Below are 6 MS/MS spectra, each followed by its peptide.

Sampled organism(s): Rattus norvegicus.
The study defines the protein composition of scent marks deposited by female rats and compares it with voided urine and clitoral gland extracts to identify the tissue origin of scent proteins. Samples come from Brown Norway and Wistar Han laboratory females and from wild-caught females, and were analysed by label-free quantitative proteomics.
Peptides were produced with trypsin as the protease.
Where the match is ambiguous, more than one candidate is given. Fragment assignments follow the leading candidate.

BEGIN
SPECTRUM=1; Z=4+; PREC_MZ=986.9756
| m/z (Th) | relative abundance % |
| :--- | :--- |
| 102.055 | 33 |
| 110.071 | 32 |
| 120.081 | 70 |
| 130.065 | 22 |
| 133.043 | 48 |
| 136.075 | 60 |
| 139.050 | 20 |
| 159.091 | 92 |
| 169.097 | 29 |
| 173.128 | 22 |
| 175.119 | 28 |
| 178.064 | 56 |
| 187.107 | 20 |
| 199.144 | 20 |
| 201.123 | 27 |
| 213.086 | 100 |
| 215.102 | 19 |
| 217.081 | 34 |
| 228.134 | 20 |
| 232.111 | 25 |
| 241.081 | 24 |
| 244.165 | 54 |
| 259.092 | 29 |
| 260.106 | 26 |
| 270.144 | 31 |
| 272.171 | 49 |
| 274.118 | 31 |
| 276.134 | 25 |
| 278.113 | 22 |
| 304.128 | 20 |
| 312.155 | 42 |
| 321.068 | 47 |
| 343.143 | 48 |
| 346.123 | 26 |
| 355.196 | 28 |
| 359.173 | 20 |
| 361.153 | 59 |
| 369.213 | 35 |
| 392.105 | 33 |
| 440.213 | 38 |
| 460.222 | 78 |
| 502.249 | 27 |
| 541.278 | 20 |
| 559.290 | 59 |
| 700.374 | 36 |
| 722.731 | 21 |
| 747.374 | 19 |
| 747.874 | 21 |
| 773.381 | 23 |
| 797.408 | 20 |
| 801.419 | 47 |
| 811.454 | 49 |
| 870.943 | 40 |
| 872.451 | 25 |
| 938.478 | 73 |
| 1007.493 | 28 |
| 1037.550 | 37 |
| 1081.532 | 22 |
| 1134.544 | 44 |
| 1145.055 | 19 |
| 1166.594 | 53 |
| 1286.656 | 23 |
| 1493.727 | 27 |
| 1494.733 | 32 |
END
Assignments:
175.119,y1 +R
272.171,y2 +P
700.374,y6
801.419,y7 +T
938.478,y8 +H
1037.550,y9 +V
1166.594,y10 +E
747.374,y13++ +NNV
201.123,b2 +VT
361.153,b3 +C[+57.0215]
460.222,b4 +V
559.290,b5 +V
773.381,b7 +VD
872.451,b8 +V
343.143,b3-H2O
541.278,b5-H2O
173.128,a2
312.155,int(PDV)
346.123,int(SEE)
359.173,int(C[+57.0215]VV)
440.213,int(PDVQ)
102.055,imm. E
110.071,imm. H
120.081,imm. F
133.043,imm. C(cam)
159.091,imm. W
747.874,y13++ 13C
Assignment: VTC[+57.0215]VVVDVSEEEPDVQFSWFVNNVEVHTAQTQPR
Confidence: 0.90
Intensity explained: 49%; Cleavages seen: 14 of 33; Order not shown by the fragments: V1-T2, V6-D7, S9-V21, N22-V24, A29-Q32

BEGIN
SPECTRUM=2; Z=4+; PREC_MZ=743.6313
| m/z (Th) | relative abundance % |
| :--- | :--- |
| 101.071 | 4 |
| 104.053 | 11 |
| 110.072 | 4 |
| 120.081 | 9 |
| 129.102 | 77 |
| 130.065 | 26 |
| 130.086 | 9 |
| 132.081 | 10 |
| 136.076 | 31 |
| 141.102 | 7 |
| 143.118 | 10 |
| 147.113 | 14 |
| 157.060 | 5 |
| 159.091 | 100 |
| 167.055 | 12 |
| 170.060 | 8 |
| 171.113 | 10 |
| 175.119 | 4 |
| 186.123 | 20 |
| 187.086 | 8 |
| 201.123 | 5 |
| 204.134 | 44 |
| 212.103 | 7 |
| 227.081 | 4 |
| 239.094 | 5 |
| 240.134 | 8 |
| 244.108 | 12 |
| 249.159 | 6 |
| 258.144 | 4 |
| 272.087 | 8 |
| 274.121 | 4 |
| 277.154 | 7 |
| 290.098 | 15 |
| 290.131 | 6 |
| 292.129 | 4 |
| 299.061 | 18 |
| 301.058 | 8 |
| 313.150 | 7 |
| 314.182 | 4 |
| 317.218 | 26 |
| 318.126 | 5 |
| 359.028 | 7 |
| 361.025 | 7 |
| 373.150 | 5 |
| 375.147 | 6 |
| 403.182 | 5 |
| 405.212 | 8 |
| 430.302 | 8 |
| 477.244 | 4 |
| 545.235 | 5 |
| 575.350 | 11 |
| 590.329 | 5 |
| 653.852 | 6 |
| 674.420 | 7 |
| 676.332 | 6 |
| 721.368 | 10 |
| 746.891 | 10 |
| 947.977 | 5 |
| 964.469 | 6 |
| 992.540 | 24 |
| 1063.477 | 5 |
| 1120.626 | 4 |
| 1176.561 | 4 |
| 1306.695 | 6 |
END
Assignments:
147.113,y1 +K
204.134,y2 +G
317.218,y3 +I
430.302,y4 +I
992.540,y9
1120.626,y10 +K
1306.695,y12 +GE
653.852,y12++
746.891,y13++ +W
947.977,y17++
186.123,b2 +GK
314.182,b3 +Q
477.244,b4 +Y
590.329,b5 +L
721.368,b6 +M
964.469,b8 +WG
129.102,y1-H2O
130.086,y1-NH3
143.118,int(GL-CO)
171.113,int(GL)
201.123,int(LS)
212.103,int(PN)
240.134,int(EK-H2O)
244.108,int(WG)
249.159,int(YL-CO)
258.144,int(EK)
272.087,int(SSD-H2O)
277.154,int(YL)
290.098,int(SSD)
290.131,int(MW-CO)
292.129,int(QY)
313.150,int(PNT)
318.126,int(MW)
373.150,int(WGE)
375.147,int(MWG)
403.182,int(LSSD)
405.212,int(QYL)
676.332,int(PNTSYI)
101.071,imm. Q
104.053,imm. M
136.076,imm. Y
159.091,imm. W
Assignment: GKQYLMWGLSSDLWGEKPNTSYIIGK
Confidence: 0.99
Intensity explained: 76%; Cleavages seen: 15 of 25; Order not shown by the fragments: G1-K2, W7-G8, S10-L13, G15-E16, P18-Y22

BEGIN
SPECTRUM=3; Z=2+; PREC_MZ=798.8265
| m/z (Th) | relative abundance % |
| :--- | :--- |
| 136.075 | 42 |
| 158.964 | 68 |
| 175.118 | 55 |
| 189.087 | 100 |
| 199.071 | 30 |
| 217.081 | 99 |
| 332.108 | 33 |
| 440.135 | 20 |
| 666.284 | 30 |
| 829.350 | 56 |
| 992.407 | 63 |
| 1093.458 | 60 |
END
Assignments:
666.284,y6
829.350,y7 +Y
992.407,y8 +Y
1093.458,y9 +T
217.081,b2 +SE
332.108,b3 +D
199.071,b2-H2O
189.087,a2
136.075,imm. Y
Assignment: SEDTATYYC[+57.0215]ATDTV
Confidence: 0.90
Intensity explained: 78%; Cleavages seen: 6 of 13; Order not shown by the fragments: S1-E2, T4-A5, C9-V14

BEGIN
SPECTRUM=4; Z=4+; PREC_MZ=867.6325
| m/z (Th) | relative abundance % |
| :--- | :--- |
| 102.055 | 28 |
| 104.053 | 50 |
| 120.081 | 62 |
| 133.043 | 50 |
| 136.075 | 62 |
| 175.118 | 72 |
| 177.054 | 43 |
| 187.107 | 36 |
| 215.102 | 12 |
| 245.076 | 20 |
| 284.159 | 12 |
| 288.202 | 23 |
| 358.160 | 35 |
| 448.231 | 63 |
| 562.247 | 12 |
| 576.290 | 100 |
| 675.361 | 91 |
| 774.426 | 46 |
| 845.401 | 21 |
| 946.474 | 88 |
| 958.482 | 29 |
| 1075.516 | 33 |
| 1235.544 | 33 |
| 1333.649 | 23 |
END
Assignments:
175.118,y1 +R
288.202,y2 +I
448.231,y3 +C[+57.0215]
576.290,y4 +Q
675.361,y5 +V
774.426,y6 +V
946.474,y8 +GD
1075.516,y9 +E
1235.544,y10 +C[+57.0215]
562.247,b5
1333.649,b12
845.401,b8-H2O
958.482,b9-H2O
187.107,int(VS)
215.102,int(DV)
245.076,int(ED)
358.160,int(EDL)
102.055,imm. E
104.053,imm. M
120.081,imm. F
133.043,imm. C(cam)
136.075,imm. Y
Assignment: IGFEDLTSLLEDVSSMYDGC[+57.0215]C[+57.0215]EGDVVQC[+57.0215]IR
Confidence: 0.90
Intensity explained: 95%; Cleavages seen: 11 of 29; Order not shown by the fragments: I1-D5, L6-D12, V13-C20, G23-D24

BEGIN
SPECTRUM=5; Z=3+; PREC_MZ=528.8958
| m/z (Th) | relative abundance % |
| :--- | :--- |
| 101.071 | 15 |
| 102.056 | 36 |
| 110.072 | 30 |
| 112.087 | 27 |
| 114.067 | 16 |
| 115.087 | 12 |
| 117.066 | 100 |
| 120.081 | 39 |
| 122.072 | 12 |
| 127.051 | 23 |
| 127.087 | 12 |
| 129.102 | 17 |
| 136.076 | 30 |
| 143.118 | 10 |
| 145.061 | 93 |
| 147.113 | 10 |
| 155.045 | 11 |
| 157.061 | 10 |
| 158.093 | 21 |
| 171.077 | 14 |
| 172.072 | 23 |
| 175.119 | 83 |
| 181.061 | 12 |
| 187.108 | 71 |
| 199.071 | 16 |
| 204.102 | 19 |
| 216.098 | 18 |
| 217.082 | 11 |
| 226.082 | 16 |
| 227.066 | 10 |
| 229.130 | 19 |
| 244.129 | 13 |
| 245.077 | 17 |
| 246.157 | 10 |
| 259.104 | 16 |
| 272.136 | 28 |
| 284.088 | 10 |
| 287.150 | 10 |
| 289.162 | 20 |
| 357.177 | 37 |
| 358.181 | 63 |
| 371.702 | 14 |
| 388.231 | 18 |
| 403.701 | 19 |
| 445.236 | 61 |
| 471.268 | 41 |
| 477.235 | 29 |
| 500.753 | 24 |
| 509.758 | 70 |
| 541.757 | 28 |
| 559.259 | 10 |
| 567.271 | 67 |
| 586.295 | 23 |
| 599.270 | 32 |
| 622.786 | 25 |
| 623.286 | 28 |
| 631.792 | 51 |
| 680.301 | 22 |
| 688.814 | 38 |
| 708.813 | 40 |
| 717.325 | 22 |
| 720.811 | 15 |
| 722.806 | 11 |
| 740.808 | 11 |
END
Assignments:
175.119,y1 +R
289.162,y2 +N
388.231,y3 +V
403.701,y6++ +RDM[+15.9949]
477.235,y7++ +F
541.757,y8++ +E
599.270,y9++ +D
720.811,y11++ +NE
145.061,b2 +SG
259.104,b3 +N
158.093,y1-NH3
272.136,y2-NH3
471.268,y4-CH4SO
586.295,y5-CH4SO
371.702,y6-CH4SO++
445.236,y7-CH4SO++
509.758,y8-CH4SO++
567.271,y9-CH4SO++
688.814,y11-CH4SO++
740.808,y12-NH3++
127.051,b2-H2O
117.066,a2
102.056,imm. E
112.087,imm. R-NH3
120.081,imm. F
Assignment: SGNEDEFRDM[+15.9949]VNR
Confidence: 0.99
Intensity explained: 54%; Cleavages seen: 9 of 12; Order not shown by the fragments: S1-G2, R8-M10

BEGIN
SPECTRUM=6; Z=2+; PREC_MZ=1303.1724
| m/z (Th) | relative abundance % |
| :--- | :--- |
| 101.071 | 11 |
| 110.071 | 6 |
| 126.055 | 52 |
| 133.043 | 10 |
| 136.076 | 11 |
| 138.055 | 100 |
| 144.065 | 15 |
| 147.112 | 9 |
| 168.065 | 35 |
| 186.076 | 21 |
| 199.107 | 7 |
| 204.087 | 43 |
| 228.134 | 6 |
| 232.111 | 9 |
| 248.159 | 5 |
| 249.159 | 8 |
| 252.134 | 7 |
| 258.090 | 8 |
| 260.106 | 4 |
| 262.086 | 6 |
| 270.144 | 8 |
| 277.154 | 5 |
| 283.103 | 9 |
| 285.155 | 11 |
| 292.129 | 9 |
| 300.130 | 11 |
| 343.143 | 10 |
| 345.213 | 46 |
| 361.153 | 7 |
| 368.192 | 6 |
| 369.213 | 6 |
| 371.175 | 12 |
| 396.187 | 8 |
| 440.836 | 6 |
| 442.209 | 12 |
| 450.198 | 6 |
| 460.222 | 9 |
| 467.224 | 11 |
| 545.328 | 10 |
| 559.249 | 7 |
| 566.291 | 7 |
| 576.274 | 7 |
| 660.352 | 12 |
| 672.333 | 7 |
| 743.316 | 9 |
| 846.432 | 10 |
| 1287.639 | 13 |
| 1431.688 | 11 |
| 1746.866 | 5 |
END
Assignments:
147.112,y1 +K
248.159,y2 +T
345.213,y3 +P
545.328,y5 +SL
660.352,y6 +D
846.432,y7 +W
1287.639,y11
1431.688,y13 +GS
1746.866,y16 +TTL
277.154,b2 +LY
576.274,b5 +QGN
559.249,b5-NH3
672.333,b6-NH3
249.159,a2
285.155,int(GNL)
300.130,int(QGN)
371.175,int(PC[+57.0215]L)
442.209,int(PC[+57.0215]LA)
743.316,int(PC[+57.0215]LAWD)
101.071,imm. Q
133.043,imm. C(cam)
136.076,imm. Y
Assignment: LYQGNLAVTTLGSPC[+57.0215]LAWDSLPTK
Confidence: 0.90
Intensity explained: 36%; Cleavages seen: 11 of 23; Order not shown by the fragments: L1-Y2, Q3-N5, L6-V8, T9-L11, G12-S13, P14-A17, S20-L21